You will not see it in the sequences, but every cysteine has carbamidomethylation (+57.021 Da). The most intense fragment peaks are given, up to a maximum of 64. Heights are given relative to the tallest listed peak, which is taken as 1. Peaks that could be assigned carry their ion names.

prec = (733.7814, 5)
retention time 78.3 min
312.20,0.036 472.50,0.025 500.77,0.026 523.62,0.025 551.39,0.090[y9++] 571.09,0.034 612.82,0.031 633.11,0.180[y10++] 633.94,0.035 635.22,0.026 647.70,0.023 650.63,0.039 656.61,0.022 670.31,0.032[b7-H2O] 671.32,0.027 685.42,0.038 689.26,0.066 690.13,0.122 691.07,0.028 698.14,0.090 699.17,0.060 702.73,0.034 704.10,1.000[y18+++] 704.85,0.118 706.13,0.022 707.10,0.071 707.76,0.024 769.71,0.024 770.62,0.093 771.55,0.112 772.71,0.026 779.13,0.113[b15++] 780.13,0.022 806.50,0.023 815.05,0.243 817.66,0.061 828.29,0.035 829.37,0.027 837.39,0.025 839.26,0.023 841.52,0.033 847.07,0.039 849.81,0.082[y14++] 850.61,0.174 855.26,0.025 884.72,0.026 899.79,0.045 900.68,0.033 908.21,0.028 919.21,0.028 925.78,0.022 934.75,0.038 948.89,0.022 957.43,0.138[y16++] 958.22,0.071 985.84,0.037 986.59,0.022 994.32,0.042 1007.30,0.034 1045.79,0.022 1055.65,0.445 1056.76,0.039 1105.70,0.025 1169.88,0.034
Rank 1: STDGTILAQKLAEEVPVDVASYLYTGDFHQLKR (confidence 0.90)
Modifications: none
Molecular formula: C164H258N42O53
Explained intensity: 35%
Cleavages seen: 5 of 32
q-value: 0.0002
Taxon: Mus musculus
Neutral mass: 3663.871 Da

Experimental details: Organisms in this study: Mus musculus and Rattus norvegicus. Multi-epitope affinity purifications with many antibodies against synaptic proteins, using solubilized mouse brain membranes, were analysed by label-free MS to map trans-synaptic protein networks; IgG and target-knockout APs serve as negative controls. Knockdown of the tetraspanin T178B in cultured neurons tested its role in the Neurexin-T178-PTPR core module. Recorded for this sample: material: brain membrane fraction; treatment: affinity purification with anti-GBRG2; method: Orbitrap Elite, CID top10. The protease used was trypsin. Fragmentation: CID. Fragment masses are of low resolution, good to about 0.5 m/z.